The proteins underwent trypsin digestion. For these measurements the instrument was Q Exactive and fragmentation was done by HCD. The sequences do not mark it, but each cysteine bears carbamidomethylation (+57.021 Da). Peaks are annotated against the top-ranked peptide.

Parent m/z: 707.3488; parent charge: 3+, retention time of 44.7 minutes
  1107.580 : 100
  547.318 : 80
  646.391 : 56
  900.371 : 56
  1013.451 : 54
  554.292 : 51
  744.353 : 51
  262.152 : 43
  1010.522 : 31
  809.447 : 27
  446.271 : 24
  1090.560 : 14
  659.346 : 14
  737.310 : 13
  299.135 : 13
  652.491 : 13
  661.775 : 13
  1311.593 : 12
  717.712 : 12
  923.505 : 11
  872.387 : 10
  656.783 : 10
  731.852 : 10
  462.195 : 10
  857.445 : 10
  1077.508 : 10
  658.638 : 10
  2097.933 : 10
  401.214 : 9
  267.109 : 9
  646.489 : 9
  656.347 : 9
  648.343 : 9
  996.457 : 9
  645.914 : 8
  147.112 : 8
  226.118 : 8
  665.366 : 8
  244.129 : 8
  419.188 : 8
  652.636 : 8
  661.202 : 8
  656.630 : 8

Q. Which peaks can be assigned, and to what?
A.
147.112  y1
446.271  y3
547.318  y4
646.391  y5
809.447  y6
923.505  y7
1010.522  y8
1107.580  y9
554.292  y9(2+)
244.129  b2
737.310  b7
900.371  b8
1013.451  b9
1311.593  b12
1090.560  y9-NH3
226.118  b2-H2O
299.135  PSN internal
401.214  TGK(gg) internal
462.195  PSNY internal

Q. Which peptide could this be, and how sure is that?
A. {"DKYGSEGYIPSNYVTGK(gg)K": "confident"}

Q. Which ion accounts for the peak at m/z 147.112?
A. Ion: y1. m/z: 147.112. Corresponds to the last residue (K), charge 1+.

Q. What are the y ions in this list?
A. y1, y3, y4, y5, y6, y7, y8 and y9.

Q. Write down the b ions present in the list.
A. b2, b7, b8, b9 and b12.